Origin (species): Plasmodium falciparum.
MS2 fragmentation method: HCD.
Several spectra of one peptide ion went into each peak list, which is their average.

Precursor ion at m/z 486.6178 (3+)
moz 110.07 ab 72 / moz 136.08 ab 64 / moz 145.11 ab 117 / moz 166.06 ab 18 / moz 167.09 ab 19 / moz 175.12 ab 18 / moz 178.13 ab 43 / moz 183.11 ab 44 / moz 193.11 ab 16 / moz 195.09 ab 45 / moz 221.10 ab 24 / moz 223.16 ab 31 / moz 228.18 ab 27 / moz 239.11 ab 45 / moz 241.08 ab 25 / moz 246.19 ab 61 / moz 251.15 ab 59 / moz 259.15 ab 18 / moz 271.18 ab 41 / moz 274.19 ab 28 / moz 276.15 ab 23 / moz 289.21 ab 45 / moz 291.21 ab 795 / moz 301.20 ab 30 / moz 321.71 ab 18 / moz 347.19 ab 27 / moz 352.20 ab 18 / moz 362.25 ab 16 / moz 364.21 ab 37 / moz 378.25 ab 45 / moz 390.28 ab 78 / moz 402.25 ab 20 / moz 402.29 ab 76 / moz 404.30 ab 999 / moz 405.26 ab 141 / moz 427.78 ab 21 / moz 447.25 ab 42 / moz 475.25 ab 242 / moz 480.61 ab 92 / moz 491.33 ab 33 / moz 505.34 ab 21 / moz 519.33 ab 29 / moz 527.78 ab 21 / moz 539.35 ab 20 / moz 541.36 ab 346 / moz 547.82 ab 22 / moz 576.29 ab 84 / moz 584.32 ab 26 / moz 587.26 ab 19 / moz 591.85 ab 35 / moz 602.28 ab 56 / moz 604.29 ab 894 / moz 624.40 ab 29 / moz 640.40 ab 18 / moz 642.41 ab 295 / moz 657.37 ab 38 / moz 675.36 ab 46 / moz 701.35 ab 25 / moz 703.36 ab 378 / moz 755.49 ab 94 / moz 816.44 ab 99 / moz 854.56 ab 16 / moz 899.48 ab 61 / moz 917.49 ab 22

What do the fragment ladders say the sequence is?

The 3+ precursor at m/z 486.6178 corresponds to a neutral mass of 1456.832 Da.

Starting from water plus a proton (19.018), the y series reads from the C-terminus:
y1 291.21: +272.19 = K(+144.10)
y2 404.30: +113.09 = L/I
y3 541.36: +137.06 = H
y4 642.41: +101.05 = T
y5 755.49: +113.08 = L/I
y6 854.56: +99.07 = V
Mass difference, last y ion to MH+: 603.28 = a gap, left open

b series | from N-terminus | start H+ (1.007):
b1 276.15: +275.14 = M with the terminal +144.10
b2 347.19: +71.04 = A
b3 475.25: +128.06 = Q
b4 604.29: +129.04 = E
b5 703.36: +99.07 = V
b6 816.44: +113.08 = L/I
b7 917.49: +101.05 = T
Remaining mass between the last b ion and MH+ - H2O: 522.34 = a gap, left open

Calculated mass 1456.832 Da; matched peptide [iTRAQ4plex]-MAQEVLTHLK[iTRAQ4plex]. Telling L from I takes more than these masses.

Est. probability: 99%
Peak assignments: 110.07 immonium H, 145.11 whole tag, 221.10 TH-H2O internal, 223.16 HL-CO internal, 239.11 TH internal, 251.15 HL internal, 271.18 y3^2+, 274.19 y1-NH3, 276.15 b1, 291.21 y1, 321.71 y4^2+, 347.19 b2, 352.20 LTH internal, 378.25 y5^2+, 404.30 y2, 427.78 y6^2+, 447.25 a3, 475.25 b3, 480.61 prec-H2O^3+, 527.78 b8^2+, 541.36 y3, 547.82 y8-NH3^2+, 576.29 a4, 584.32 b9^2+, 587.26 b4-NH3, 591.85 y9^2+, 604.29 b4, 624.40 y4-H2O, 642.41 y4, 675.36 a5, 703.36 b5, 755.49 y5, 816.44 b6, 854.56 y6, 899.48 b7-H2O, 917.49 b7